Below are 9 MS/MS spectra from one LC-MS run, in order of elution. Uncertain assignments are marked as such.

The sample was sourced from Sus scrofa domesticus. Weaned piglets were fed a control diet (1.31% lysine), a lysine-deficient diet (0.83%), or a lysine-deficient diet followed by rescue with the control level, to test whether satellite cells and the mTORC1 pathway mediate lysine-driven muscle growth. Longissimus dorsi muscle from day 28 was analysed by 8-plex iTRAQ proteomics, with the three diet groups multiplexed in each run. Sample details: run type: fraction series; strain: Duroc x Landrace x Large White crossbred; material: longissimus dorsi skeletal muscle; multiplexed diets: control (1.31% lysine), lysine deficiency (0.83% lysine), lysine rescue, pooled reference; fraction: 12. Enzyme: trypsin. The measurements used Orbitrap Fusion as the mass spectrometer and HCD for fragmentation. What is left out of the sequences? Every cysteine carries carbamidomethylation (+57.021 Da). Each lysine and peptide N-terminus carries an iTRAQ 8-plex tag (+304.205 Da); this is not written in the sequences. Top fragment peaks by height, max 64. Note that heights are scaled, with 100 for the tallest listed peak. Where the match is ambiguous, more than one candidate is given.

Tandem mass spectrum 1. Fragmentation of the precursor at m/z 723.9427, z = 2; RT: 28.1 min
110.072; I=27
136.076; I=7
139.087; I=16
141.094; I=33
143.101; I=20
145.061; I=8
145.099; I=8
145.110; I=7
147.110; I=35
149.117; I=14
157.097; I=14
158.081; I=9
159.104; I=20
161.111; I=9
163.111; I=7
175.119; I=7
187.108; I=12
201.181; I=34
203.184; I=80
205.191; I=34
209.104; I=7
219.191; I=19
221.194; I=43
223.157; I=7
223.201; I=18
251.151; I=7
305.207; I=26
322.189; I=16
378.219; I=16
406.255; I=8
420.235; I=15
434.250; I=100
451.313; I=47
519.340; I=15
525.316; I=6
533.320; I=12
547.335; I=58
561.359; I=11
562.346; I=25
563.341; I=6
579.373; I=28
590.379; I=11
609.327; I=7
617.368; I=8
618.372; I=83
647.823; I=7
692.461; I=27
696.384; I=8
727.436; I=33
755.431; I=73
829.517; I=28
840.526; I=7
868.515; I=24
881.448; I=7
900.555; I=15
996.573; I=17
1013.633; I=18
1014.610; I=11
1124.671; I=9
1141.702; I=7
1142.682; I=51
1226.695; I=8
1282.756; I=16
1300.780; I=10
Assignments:
451.313  y1
579.373  y2
692.461  y3
829.517  y4
900.555  y5
1013.633  y6
434.250  b1
547.335  b2
618.372  b3
755.431  b4
378.219  b4(2+)
868.515  b5
996.573  b6
561.359  y2-H2O
562.346  y2-NH3
406.255  a1
519.340  a2
590.379  a3
727.436  a4
209.104  int(AH)
251.151  int(HI)
110.072  imm(H)
Matches:
* ELAHIQK [99%]

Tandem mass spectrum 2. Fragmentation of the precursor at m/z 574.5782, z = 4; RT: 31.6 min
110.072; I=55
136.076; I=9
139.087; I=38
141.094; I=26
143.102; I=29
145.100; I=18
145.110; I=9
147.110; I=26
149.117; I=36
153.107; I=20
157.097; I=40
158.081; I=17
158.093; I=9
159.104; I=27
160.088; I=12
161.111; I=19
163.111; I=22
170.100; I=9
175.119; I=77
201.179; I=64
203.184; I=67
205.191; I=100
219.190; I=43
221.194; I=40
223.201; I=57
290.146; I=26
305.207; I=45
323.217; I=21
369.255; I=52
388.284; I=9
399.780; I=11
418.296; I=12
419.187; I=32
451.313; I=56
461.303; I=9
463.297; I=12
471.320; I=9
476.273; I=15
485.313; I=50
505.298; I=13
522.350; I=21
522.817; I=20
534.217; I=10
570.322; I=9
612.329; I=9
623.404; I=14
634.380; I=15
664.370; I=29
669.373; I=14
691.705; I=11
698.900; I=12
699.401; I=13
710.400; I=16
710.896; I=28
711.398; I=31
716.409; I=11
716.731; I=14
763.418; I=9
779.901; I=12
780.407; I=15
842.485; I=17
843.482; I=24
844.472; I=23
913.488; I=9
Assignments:
175.119  y1
290.146  y2
419.187  y3
534.217  y4
612.329  y8(2+)
779.901  y11(2+)
369.255  b1(2+)
463.297  b3(2+)
158.093  y1-NH3
570.322  precursor-NH3(4+)
780.407  y11(2+)+i
Matches:
* KTSFGSLKDEDR [99%]

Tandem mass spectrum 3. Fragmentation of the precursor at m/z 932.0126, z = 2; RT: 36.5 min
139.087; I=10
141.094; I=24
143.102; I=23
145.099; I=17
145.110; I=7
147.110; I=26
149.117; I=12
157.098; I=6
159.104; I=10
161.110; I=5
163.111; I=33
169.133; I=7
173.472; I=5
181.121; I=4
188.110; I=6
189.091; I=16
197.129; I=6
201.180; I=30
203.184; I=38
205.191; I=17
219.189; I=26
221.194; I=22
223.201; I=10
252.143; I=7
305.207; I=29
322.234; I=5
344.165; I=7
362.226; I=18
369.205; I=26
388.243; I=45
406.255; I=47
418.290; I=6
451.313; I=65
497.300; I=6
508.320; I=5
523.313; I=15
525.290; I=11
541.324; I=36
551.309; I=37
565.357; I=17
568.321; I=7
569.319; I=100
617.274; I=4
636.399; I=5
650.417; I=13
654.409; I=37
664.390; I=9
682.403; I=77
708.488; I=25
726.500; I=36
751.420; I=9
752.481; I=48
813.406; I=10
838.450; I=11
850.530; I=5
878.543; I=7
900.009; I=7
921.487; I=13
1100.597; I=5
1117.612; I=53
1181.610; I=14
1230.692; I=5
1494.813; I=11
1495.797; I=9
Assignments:
451.313  y1
565.357  y2
751.420  y4
838.450  y5
1181.610  y8
406.255  b1
569.319  b2
682.403  b3
921.487  y6-CH4SO
1117.612  y8-CH4SO
1230.692  y9-CH4SO
551.309  b2-H2O
664.390  b3-H2O
541.324  a2
654.409  a3
900.009  precursor-CH4SO(2+)
Matches:
* TYIPVM(ox)SGENK [99%]

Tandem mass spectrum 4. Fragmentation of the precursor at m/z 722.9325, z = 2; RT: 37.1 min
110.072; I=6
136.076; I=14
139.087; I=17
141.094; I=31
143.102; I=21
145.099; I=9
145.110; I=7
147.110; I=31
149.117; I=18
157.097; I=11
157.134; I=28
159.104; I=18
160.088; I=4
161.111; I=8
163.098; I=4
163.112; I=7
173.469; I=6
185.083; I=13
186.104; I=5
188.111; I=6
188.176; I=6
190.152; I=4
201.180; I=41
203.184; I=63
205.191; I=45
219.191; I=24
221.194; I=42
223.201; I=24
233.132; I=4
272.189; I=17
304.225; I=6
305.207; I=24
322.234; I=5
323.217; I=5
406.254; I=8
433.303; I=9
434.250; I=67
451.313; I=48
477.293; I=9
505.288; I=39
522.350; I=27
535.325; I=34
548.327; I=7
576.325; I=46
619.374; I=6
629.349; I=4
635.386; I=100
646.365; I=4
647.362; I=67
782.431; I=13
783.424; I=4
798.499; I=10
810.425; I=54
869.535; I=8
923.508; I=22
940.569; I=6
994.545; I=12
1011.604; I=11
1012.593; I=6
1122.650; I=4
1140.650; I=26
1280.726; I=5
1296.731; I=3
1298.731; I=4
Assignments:
451.313  y1
522.350  y2
798.499  y4
869.535  y5
940.569  y6
1011.604  y7
434.250  b1
505.288  b2
576.325  b3
647.362  b4
810.425  b5
923.508  b6
994.545  b7
433.303  y1-H2O
629.349  b4-H2O
406.254  a1
477.293  a2
548.327  a3
782.431  a5
136.076  imm(Y)
Matches:
* EAAAYIAK [99%]

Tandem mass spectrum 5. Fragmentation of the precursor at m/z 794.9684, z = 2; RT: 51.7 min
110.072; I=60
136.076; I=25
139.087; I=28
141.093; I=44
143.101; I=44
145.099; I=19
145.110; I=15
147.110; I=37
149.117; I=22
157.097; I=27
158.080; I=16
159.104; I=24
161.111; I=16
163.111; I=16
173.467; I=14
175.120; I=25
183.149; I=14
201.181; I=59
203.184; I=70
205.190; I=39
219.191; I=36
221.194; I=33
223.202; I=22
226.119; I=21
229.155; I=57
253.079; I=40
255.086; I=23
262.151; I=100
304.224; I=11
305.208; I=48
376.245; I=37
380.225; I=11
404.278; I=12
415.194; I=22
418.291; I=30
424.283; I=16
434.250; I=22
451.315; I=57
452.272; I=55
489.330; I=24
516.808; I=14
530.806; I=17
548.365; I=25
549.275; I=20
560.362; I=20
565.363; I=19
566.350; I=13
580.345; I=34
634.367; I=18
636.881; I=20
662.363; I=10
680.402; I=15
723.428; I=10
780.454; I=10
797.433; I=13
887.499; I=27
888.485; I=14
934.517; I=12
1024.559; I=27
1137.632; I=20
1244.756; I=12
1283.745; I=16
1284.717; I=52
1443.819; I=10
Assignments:
175.120  y1
262.151  y2
887.499  y9
1024.559  y10
1137.632  y11
452.272  b1
565.363  b2
424.283  a1
110.072  imm(H)
Matches:
* FLHGVIVAADSR [90%]

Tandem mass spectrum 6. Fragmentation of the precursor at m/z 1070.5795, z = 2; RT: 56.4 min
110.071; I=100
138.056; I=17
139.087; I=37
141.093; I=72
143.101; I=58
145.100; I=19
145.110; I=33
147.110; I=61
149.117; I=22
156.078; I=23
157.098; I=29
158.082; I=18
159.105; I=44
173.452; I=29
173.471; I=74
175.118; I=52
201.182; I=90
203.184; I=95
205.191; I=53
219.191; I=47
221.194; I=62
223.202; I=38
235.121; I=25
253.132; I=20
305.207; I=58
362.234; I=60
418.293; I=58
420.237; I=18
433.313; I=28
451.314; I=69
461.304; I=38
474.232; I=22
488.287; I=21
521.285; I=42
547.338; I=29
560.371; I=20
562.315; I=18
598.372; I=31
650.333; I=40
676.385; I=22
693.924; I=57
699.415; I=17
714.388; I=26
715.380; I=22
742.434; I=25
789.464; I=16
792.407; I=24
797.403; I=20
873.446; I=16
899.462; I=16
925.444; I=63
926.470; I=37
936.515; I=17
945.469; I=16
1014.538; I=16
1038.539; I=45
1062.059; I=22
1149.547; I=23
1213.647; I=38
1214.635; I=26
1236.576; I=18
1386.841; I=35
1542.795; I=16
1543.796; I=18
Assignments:
175.118  y1
488.287  y4
714.388  y6
1213.647  y11
1542.795  y14
362.234  b1
461.304  b2
598.372  b3
699.415  b4
433.313  a2
1062.059  precursor-NH3(2+)
110.071  imm(H)
1543.796  y14+i
Matches:
* GVHTLDLSGELPEALER [50%]
* GVHTLDLSGEIPEALER [50%]

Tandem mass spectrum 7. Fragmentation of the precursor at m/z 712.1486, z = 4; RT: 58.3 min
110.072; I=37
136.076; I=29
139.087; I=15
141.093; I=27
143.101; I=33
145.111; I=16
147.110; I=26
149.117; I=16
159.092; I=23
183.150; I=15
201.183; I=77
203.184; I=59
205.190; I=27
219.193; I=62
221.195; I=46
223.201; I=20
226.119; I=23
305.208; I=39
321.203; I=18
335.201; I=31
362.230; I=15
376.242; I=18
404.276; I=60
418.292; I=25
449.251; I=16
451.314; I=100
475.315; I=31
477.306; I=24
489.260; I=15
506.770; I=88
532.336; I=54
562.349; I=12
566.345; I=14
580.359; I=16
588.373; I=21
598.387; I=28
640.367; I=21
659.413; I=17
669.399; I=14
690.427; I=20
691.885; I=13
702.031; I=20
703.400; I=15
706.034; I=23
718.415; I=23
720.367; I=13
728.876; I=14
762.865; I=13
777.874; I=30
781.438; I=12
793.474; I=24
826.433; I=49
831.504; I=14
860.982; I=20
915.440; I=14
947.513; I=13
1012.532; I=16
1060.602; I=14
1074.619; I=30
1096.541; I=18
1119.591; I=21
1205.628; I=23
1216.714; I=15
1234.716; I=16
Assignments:
451.314  y1
588.373  y2
659.413  y3
691.885  y10(2+)
860.982  y14(2+)
475.315  b2
532.336  b3
669.399  b4
335.201  b4(2+)
449.251  b6(2+)
1012.532  b7
506.770  b7(2+)
226.119  int(PGA)
110.072  imm(H)
305.208  tag ion
Matches:
* AVGHLDDLPGALSALSDLHAHK [90%]

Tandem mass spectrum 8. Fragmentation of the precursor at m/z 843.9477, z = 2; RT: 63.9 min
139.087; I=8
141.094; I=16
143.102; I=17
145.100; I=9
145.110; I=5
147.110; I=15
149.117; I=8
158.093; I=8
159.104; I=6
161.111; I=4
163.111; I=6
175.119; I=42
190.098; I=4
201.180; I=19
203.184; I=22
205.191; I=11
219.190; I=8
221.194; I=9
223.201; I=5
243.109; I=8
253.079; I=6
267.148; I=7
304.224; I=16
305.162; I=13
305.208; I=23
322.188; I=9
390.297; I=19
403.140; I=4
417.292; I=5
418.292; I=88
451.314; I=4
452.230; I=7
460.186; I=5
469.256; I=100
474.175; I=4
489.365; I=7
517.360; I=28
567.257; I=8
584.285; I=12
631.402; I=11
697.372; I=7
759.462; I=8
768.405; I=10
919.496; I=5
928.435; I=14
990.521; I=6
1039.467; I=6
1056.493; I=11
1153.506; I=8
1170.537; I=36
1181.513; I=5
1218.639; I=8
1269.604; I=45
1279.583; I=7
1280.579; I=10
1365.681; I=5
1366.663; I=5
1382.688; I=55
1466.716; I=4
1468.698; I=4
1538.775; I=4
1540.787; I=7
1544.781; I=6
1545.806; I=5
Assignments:
175.119  y1
322.188  y2
469.256  y3
584.285  y4
697.372  y5
768.405  y6
928.435  y7
1056.493  y8
1170.537  y9
1269.604  y10
418.292  b1
517.360  b2
631.402  b3
759.462  b4
919.496  b5
1218.639  b8
158.093  y1-NH3
305.162  y2-NH3
452.230  y3-NH3
567.257  y4-NH3
1039.467  y8-NH3
1153.506  y9-NH3
390.297  a1
489.365  a2
243.109  int(NQ)
403.140  int(NQC)
460.186  int(CALD)
474.175  int(NQCA)
Matches:
* LVNQCALDFFR [99%]

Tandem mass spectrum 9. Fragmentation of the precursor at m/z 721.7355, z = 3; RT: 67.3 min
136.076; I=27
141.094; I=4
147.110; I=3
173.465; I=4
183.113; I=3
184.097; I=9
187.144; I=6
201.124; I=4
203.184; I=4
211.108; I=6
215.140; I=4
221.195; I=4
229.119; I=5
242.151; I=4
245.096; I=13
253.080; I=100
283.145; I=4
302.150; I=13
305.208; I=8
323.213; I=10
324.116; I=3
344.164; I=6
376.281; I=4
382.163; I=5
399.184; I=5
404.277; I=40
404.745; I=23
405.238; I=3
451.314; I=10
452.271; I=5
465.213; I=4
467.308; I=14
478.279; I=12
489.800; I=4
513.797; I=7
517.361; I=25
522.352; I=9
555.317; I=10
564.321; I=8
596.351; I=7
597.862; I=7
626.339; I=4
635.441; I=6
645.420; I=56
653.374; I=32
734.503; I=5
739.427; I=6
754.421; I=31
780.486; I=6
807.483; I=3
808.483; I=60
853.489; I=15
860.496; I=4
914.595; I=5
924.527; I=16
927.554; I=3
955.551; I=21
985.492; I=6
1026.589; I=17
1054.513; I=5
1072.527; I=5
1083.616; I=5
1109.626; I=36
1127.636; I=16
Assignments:
451.314  y1
522.352  y2
635.441  y3
734.503  y4
489.800  y6(2+)
626.339  b3
739.427  b4
985.492  b6
1072.527  b7
914.595  y6-CH4SO
1054.513  b7-H2O
Matches:
* FSSLMDSIPM(ox)VLAK [90%]